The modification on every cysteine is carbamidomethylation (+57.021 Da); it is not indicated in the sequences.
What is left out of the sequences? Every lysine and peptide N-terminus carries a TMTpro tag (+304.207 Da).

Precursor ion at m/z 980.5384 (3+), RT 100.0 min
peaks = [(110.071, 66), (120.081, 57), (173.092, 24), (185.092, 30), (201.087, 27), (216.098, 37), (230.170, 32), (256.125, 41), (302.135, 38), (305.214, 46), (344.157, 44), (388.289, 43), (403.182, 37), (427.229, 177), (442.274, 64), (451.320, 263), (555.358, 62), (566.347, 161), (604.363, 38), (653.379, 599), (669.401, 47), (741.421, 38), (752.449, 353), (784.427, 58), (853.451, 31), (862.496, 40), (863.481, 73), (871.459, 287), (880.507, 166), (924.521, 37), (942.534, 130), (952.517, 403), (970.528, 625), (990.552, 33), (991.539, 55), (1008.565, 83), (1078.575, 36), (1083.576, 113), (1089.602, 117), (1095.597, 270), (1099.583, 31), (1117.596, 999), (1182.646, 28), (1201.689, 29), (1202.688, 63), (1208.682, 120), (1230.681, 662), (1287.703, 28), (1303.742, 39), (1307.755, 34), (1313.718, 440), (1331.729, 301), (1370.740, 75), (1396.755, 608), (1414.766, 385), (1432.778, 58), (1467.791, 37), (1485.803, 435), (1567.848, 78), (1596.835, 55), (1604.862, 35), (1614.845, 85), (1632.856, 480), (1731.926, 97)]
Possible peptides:
* HINDSVFLTTAEVISQQVSDK (prob. 99%)
Elemental formula: C117[13C]14H213N29[15N]4O42; Calculated monoisotopic mass: 2938.5897 Da; Precursor error: +1.2 ppm; Matched intensity: 87%; Bond coverage: 19 of 20; Protein's organism: Rattus norvegicus; Measured neutral mass: 2938.593 Da; Order taken from the database: A11-E12
Interpreted peaks: 1117.596 [b7]; 1230.681 [b8]; 970.528 [b6]; 653.379 [y3]; 1632.856 [b12]; 1313.718 [b9-H2O]; 1485.803 [b11-H2O]; 952.517 [b6-H2O]; 1414.766 [b10-H2O]; 752.449 [y4]; 1331.729 [b9]; 871.459 [b5]; 1095.597 [y7]; 451.320 [y1]; 427.229 [b5-H2O²⁺]; 880.507 [y5]; 566.347 [y2]; 942.534 [a6]; 1208.682 [y8]; 1089.602 [a7]; 1731.926 [b13]; 1614.845 [b12-H2O]; 1008.565 [y6]; 863.481 [y5-NH3]; 110.071 [imm. H]; 442.274 [b1]; 1202.688 [a8]; 555.358 [b2]; 784.427 [b4]; 1432.778 [b10]; 120.081 [imm. F]; 991.539 [y6-NH3]; 669.401 [b3]; 305.214 [whole tag]; 344.157 [int. SQQ]; 862.496 [y5-H2O]; 1303.742 [a9]; 302.135 [int. DSV]; 403.182 [int. TTAE]; 216.098 [int. SQ]; 1604.862 [a12]; 1307.755 [y9]; 990.552 [y6-H2O]; 1099.583 [b7-H2O]; 853.451 [b5-H2O]; 201.087 [int. AE]; 173.092 [int. TA]

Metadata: Sample from Rattus norvegicus. Recorded for this sample: material: hippocampus; time: young adult (8 weeks old at start); tmt mix: ethanol gavage and water gavage rats; fraction: 4. Proteins were digested with trypsin. Source instrument: Q Exactive HF.